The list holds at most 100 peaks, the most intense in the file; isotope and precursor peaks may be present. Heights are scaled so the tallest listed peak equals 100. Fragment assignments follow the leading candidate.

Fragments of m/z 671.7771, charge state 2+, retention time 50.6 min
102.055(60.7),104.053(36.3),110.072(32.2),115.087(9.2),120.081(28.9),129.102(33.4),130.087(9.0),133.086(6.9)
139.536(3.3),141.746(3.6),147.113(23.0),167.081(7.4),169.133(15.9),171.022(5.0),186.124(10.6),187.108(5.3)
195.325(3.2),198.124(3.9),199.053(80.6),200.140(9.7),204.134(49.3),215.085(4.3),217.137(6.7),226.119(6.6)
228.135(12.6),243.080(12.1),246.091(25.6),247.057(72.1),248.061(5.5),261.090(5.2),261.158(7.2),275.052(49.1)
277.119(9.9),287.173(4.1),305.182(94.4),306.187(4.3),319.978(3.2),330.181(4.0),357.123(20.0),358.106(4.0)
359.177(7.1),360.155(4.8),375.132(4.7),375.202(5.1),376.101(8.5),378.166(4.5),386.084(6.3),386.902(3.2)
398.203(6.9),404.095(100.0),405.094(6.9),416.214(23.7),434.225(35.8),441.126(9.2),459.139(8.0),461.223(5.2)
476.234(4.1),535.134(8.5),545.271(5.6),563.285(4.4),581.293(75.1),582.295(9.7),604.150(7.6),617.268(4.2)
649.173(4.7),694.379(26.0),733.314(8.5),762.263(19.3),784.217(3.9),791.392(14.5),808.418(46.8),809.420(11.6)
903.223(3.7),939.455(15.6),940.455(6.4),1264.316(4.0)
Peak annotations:
404.095,b3
305.182,y3
581.293,y5
247.057,a2
102.055,imm. E
204.134,y2
275.052,b2
808.418,y7
104.053,imm. M
434.225,y4
129.102,y1-H2O
120.081,imm. F
694.379,y6
246.091,int MN
416.214,y4-H2O
147.113,y1
357.123,int EMN-H2O
762.263,b6
939.455,y8
791.392,y7-NH3
228.135,int NL
243.080,int ME-H2O
809.420,y7 isotope
186.124,y2-H2O
277.119,int FE
582.295,y5 isotope
200.140,int NL-CO
130.087,y1-NH3
535.134,b4
376.101,a3
261.158,int LF
359.177,int MNL
405.094,b3 isotope
940.455,y8 isotope
386.084,b3-H2O
248.061,a2 isotope
187.108,y2-NH3
261.090,int ME
375.202,int NLF
360.155,int FET-H2O
649.173,b5
375.132,int EMN
378.166,int FET
563.285,y5-H2O
306.187,y3 isotope
287.173,y3-H2O
Putative peptide: C[Pyro-carbamidomethyl]MEMNLFETGK
Conf.: 75%
Precursor neutral mass: 1341.540 Da

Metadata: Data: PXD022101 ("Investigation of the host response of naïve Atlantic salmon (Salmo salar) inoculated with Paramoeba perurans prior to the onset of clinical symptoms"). The sample analysed here came from Salmo salar. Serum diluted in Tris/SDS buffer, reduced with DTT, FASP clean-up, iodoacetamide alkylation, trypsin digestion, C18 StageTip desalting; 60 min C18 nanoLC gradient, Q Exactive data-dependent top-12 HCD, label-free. Sample details: material: blood serum. Proteins were proteolysed with trypsin. Fragment spectra were generated by HCD and measured on Q Exactive.